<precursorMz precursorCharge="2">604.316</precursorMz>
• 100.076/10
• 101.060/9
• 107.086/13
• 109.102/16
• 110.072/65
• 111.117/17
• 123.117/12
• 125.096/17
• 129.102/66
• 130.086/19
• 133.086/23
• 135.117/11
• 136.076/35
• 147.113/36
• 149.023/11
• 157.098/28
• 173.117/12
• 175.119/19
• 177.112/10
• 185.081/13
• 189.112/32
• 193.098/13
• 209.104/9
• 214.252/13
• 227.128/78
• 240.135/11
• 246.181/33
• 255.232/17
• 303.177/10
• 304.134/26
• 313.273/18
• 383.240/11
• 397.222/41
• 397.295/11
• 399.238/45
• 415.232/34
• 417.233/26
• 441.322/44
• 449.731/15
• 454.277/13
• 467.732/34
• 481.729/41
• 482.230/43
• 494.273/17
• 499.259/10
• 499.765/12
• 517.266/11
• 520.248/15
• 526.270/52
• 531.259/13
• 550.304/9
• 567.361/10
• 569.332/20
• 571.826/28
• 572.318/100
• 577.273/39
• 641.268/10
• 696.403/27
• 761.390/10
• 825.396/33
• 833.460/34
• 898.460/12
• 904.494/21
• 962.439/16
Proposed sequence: GVM(ox)AHELAHVK
Reliability: confident, 99%
Molecular formula: C52H86N16O15S
Monoisotopic mass: 1206.6179 Da
Bonds covered: 9 of 10
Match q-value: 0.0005
Observed mass: 1206.617 Da
Order taken from the database: G1-V2
Peak labels: 110.072 [H immonium], 129.102 [a2], 130.086 [y1-17], 147.113 [y1], 157.098 [b2], 240.135 [b3-64], 246.181 [y2], 304.134 [b3], 383.240 [y3], 417.233 [y7(2+)], 454.277 [y4], 481.729 [b9(2+)], 482.230 [b9(2+) M+1], 494.273 [y9-64(2+)], 517.266 [y9-18(2+)], 526.270 [y9(2+)], 531.259 [b10(2+)], 567.361 [y5], 572.318 [precursor-64(2+)], 577.273 [b6-64], 641.268 [b6], 696.403 [y6], 761.390 [b8-64], 825.396 [b8], 833.460 [y7], 904.494 [y8], 962.439 [b9]

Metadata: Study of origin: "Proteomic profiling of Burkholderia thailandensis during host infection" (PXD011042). Species in the dataset: Homo sapiens and Burkholderia thailandensis. Experimental condition: extract: total lysate (input); fraction: gel band 9. Enzyme used for proteolysis: trypsin. What were the spectra measured on? Q Exactive.